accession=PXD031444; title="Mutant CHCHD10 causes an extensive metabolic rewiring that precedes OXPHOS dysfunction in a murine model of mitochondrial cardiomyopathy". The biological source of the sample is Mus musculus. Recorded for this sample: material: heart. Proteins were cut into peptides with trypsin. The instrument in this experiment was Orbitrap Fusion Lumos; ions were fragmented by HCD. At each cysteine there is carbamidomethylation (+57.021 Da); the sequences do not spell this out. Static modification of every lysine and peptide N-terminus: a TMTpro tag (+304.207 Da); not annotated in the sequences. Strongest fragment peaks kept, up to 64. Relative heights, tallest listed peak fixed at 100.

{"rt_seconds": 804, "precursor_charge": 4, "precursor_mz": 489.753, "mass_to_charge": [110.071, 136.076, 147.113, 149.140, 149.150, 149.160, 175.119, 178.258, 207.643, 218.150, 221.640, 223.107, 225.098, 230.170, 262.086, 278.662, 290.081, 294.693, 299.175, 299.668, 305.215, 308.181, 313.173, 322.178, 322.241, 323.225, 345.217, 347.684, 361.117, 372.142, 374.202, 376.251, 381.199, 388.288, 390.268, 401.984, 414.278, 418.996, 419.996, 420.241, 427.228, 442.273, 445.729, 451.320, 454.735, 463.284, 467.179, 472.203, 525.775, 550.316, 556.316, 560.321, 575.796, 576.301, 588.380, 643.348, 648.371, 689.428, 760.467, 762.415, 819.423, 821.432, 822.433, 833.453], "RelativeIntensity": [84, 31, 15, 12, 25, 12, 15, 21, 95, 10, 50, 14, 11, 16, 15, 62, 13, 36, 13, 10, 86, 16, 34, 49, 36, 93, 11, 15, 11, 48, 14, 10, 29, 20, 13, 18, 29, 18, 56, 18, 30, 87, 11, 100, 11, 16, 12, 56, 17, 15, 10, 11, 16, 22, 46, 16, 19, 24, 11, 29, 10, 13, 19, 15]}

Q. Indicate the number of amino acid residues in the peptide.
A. Residue count: 11.

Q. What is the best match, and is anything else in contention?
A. HNSYTCEATHK
Match confidence: 99%
Competing matches: n/a

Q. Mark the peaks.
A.
imm(H)	110.071
imm(Y)	136.076
b1^2	221.640
b2^2	278.662
y2^2	294.693
intact tag	305.215
b3-18^2	313.173
b3^2	322.178
y3^2	345.217
internal CEA	361.117
a1	414.278
b1	442.273
y1	451.320
b2	556.316
y7^2	575.796
y7^2 13C	576.301
y2	588.380
b3	643.348
y3	689.428
y4	760.467

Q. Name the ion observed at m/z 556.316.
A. That peak, m/z 556.316, is b2: the first 2 residues (HN), charge 1+.

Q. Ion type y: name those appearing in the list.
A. y1, y2, y3, y4 and y7.

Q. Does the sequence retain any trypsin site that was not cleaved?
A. No, none.